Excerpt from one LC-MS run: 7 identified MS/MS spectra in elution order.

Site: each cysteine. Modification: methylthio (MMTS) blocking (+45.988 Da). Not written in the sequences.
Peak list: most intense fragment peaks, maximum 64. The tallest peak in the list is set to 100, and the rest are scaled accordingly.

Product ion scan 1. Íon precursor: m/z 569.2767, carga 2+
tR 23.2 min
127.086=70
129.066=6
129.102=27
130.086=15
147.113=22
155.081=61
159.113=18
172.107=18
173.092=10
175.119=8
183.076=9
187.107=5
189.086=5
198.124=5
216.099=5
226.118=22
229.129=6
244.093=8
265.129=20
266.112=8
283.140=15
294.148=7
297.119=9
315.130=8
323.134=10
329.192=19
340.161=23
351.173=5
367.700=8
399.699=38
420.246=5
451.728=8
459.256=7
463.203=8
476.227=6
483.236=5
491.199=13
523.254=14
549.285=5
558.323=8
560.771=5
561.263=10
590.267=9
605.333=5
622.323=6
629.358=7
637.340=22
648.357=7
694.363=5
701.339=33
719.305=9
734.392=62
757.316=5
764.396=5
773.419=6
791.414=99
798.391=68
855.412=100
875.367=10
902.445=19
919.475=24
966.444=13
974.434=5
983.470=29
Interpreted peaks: 175.119 (y1 +R); 329.192 (y3 +GP); 476.227 (y4 +M(+15.99)); 701.339 (y6 +PQ); 351.173 (y6 2+); 798.391 (y7 +P); 399.699 (y7 2+); 855.412 (y8 +G); 983.470 (y9 +Q); 155.081 (b2 +GP); 283.140 (b3 +Q); 340.161 (b4 +G); 637.340 (y6-CH4SO); 734.392 (y7-CH4SO); 367.700 (y7-CH4SO 2+); 791.414 (y8-CH4SO); 919.475 (y9-CH4SO); 966.444 (y9-NH3); 265.129 (b3-H2O); 266.112 (b3-NH3); 323.134 (b4-NH3); 127.086 (a2); 198.124 (int PQ-CO); 226.118 (int PQ)
Candidate peptides:
* GPQGPPQM(+15.99)GPR | 0.99
Formula: C47H76N16O15S; Explained intensity: 68%; Bond coverage: 7 of 10; Protein's organism: Marchantia polymorpha

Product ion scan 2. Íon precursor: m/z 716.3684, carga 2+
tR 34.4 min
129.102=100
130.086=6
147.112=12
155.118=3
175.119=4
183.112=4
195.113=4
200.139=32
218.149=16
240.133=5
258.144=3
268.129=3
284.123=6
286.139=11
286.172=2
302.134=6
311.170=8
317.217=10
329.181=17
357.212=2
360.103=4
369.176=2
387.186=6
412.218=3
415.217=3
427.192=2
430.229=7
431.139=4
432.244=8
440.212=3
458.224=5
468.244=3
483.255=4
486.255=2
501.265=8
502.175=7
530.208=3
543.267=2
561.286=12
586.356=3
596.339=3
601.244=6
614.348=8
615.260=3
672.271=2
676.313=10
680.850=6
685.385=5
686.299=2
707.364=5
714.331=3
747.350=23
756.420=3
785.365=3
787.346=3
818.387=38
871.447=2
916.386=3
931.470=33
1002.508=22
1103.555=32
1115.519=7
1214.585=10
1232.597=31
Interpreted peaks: 147.112 (y1 +K); 218.149 (y2 +A); 317.217 (y3 +V); 432.244 (y4 +D); 561.286 (y5 +E); 676.313 (y6 +D); 747.350 (y7 +A); 818.387 (y8 +A); 931.470 (y9 +L); 1002.508 (y10 +A); 1103.555 (y11 +T); 1232.597 (y12 +E); 680.850 (y13 2+ +K); 200.139 (b2 +AK); 329.181 (b3 +E); 430.229 (b4 +T); 501.265 (b5 +A); 614.348 (b6 +L); 685.385 (b7 +A); 756.420 (b8 +A); 871.447 (b9 +D); 1115.519 (b11 +ED); 1214.585 (b12 +V); 129.102 (y1-H2O); 130.086 (y1-NH3); 415.217 (y4-NH3); 183.112 (b2-NH3); 311.170 (b3-H2O); 412.218 (b4-H2O); 483.255 (b5-H2O); 596.339 (b6-H2O); 586.356 (a6); 707.364 (precursor-H2O 2+); 240.133 (int KE-H2O); 258.144 (int KE); 284.123 (int ETA-H2O); 286.139 (int DVA); 302.134 (int ETA); 357.212 (int TALA); 360.103 (int DED); 431.139 (int ADED)
Candidate peptides:
* AKETALAADEDVAK | 0.99
Formula: C60H102N16O24; Explained intensity: 87%; Bond coverage: 13 of 13; Protein's organism: Marchantia polymorpha

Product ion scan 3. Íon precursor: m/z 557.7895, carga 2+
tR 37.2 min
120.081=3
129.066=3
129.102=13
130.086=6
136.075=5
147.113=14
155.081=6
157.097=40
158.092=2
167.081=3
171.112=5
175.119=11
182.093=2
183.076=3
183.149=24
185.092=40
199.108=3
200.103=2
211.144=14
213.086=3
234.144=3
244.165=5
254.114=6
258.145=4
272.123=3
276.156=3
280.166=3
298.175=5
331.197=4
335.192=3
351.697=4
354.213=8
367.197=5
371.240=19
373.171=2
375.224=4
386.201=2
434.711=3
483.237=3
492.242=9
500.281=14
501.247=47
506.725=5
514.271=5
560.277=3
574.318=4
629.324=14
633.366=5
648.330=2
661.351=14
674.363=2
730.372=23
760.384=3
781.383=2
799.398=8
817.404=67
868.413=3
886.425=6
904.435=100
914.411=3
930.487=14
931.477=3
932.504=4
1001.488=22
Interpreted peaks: 175.119 (y1 +R); 371.240 (y3 +PV); 500.281 (y4 +E); 629.324 (y5 +E); 730.372 (y6 +T); 817.404 (y7 +S); 904.435 (y8 +S); 1001.488 (y9 +P); 501.247 (y9 2+); 211.144 (b2 +LP); 298.175 (b3 +S); 158.092 (y1-NH3); 354.213 (y3-NH3); 799.398 (y7-H2O); 886.425 (y8-H2O); 492.242 (y9-H2O 2+); 280.166 (b3-H2O); 367.197 (b4-H2O); 183.149 (a2); 157.097 (int PS-CO); 167.081 (int PS-H2O); 185.092 (int PS); 254.114 (int PSS-H2O); 272.123 (int PSS); 373.171 (int PSST)
Candidate peptides:
* LPSSTEEPVR | 0.99
Formula: C47H79N13O18; Explained intensity: 73%; Bond coverage: 8 of 9

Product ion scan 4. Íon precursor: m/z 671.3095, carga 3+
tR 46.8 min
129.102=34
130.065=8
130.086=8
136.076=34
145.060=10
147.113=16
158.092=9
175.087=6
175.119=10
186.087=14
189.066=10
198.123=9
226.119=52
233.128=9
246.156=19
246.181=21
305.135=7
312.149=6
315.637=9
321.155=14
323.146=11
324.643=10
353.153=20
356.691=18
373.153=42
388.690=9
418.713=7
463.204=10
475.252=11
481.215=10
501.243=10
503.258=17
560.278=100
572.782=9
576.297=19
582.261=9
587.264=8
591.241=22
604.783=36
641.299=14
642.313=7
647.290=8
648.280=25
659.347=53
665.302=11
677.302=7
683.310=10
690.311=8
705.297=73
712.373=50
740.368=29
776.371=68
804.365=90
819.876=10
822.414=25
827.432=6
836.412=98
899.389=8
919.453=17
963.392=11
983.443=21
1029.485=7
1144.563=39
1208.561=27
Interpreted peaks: 147.113 (y1 +K); 246.181 (y2 +V); 475.252 (y5 +GGD); 576.297 (y6 +T); 836.412 (y8 +PY); 418.713 (y8 2+); 983.443 (y9 +M(+15.99)); 1208.561 (y11 +PQ); 604.783 (y11 2+); 501.243 (b5); 648.280 (b6 +M(+15.99)); 324.643 (b6 2+); 705.297 (b7 +G); 353.153 (b7 2+); 804.365 (b8 +V); 1029.485 (b10 +PQ); 129.102 (y1-H2O); 130.086 (y1-NH3); 919.453 (y9-CH4SO); 1144.563 (y11-CH4SO); 572.782 (y11-CH4SO 2+); 315.637 (b6-H2O 2+); 641.299 (b7-CH4SO); 740.368 (b8-CH4SO); 677.302 (a7); 776.371 (a8); 665.302 (precursor-H2O 3+); 373.153 (int PQM(+15.99)); 591.241 (int PYTGGD); 136.076 (imm(Y))
Candidate peptides:
* DRGATM(+15.99)GVPQM(+15.99)PYTGGDVK | 0.99
Formula: C83H134N24O30S2; Explained intensity: 59%; Bond coverage: 10 of 18; Protein's organism: Marchantia polymorpha

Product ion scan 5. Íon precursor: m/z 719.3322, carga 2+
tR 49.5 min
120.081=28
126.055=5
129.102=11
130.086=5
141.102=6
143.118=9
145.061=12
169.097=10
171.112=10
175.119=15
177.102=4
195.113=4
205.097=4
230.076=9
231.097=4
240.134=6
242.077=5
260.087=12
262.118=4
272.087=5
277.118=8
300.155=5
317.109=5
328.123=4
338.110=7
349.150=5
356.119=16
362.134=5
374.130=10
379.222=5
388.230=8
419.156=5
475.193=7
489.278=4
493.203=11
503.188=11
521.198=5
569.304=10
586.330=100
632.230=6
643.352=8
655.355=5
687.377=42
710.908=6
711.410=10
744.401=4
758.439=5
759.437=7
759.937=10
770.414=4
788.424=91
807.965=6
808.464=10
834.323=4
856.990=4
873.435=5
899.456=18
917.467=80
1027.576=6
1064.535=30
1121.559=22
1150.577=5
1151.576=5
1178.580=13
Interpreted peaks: 175.119 (y1 +R); 388.230 (y4 +GGV); 489.278 (y5 +T); 586.330 (y6 +P); 687.377 (y7 +T); 788.424 (y8 +T); 917.467 (y9 +E); 1064.535 (y10 +F); 1121.559 (y11 +G); 1178.580 (y12 +G); 145.061 (b2 +SG); 260.087 (b3 +D); 317.109 (b4 +G); 374.130 (b5 +G); 521.198 (b6 +F); 569.304 (y6-NH3); 770.414 (y8-H2O); 899.456 (y9-H2O); 242.077 (b3-H2O); 356.119 (b5-H2O); 503.188 (b6-H2O); 632.230 (b7-H2O); 834.323 (b9-H2O); 493.203 (a6); 177.102 (int GF-CO); 205.097 (int GF); 230.076 (int GDG); 231.097 (int ET); 262.118 (int GGF); 277.118 (int FE); 300.155 (int TTP); 120.081 (imm(F))
Candidate peptides:
* SGDGGFETTPTGGVR | 0.99
Formula: C59H92N18O24; Explained intensity: 74%; Bond coverage: 11 of 14

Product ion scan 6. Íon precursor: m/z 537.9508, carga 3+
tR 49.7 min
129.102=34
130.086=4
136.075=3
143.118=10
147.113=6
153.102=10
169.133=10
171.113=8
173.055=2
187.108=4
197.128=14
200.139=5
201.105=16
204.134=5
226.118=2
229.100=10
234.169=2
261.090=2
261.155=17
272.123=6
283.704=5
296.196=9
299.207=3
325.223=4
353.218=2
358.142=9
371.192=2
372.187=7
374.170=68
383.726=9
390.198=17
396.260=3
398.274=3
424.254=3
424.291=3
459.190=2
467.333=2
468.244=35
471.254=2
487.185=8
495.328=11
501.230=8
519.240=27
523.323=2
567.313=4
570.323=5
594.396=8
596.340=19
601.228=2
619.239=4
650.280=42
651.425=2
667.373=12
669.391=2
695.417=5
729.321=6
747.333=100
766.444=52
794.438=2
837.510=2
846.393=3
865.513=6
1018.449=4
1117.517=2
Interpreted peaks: 147.113 (y1 +K); 204.134 (y2 +G); 261.155 (y3 +G); 390.198 (y4 +E); 519.240 (y5 +E); 650.280 (y6 +M); 747.333 (y7 +P); 374.170 (y7 2+); 846.393 (y8 +V); 1018.449 (y10 +GD); 1117.517 (y11 +V); 171.113 (b2 +VA); 299.207 (b3 +K); 396.260 (b4 +P); 495.328 (b5 +V); 594.396 (b6 +V); 766.444 (b8 +GD); 383.726 (b8 2+); 865.513 (b9 +V); 129.102 (y1-H2O); 130.086 (y1-NH3); 187.108 (y2-NH3); 372.187 (y4-H2O); 501.230 (y5-H2O); 729.321 (y7-H2O); 153.102 (b2-H2O); 424.254 (b9-H2O 2+); 143.118 (a2); 467.333 (a5); 169.133 (int PV-CO); 173.055 (int GD); 197.128 (int PV); 200.139 (int AK); 201.105 (int PM-CO); 229.100 (int PM); 261.090 (int ME); 272.123 (int VGD); 296.196 (int PVV); 325.223 (int KPV); 353.218 (int PVVG); 358.142 (int PME); 371.192 (int VVGD); 424.291 (int KPVV); 468.244 (int PVVGD); 487.185 (int PMEE); 567.313 (int PVVGDV); 601.228 (int PMEEGG)
Candidate peptides:
* VAKPVVGDVPMEEGGK | 0.99
Formula: C70H118N18O23S; Explained intensity: 89%; Bond coverage: 13 of 15

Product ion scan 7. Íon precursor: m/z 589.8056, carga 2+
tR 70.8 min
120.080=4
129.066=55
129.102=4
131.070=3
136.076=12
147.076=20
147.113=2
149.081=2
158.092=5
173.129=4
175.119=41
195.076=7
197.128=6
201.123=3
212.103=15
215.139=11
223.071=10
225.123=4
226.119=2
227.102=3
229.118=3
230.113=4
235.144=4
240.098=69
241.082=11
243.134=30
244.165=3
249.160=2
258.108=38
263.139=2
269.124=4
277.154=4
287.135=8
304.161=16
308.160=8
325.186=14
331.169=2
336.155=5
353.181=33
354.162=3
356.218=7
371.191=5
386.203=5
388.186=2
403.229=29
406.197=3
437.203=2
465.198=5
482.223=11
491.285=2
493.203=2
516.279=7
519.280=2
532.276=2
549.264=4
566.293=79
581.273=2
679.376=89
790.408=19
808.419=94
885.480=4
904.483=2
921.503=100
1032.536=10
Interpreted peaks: 175.119 (y1 +R); 304.161 (y2 +E); 403.229 (y3 +V); 566.293 (y4 +Y); 679.376 (y5 +L); 808.419 (y6 +E); 921.503 (y7 +L); 258.108 (b2 +EQ); 371.191 (b3 +L); 158.092 (y1-NH3); 287.135 (y2-NH3); 386.203 (y3-NH3); 549.264 (y4-NH3); 790.408 (y6-H2O); 904.483 (y7-NH3); 1032.536 (y8-NH3); 516.279 (y8-H2O 2+); 240.098 (b2-H2O); 241.082 (b2-NH3); 353.181 (b3-H2O); 354.162 (b3-NH3); 482.223 (b4-H2O); 230.113 (a2); 201.123 (int VE-CO); 215.139 (int LE-CO); 225.123 (int LE-H2O); 229.118 (int VE); 235.144 (int YV-CO); 243.134 (int LE); 249.160 (int LY-CO); 263.139 (int YV); 277.154 (int LY); 356.218 (int LEL); 388.186 (int ELY-H2O); 406.197 (int ELY); 519.280 (int LELY); 136.076 (imm(Y))
Candidate peptides:
* EQLELYVER | 0.99
Formula: C52H83N13O18; Explained intensity: 80%; Bond coverage: 7 of 8

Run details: Organism of origin: Marchantia polymorpha. Digest: trypsin. Recorded with HCD fragmentation (instrument: Orbitrap Exploris 480).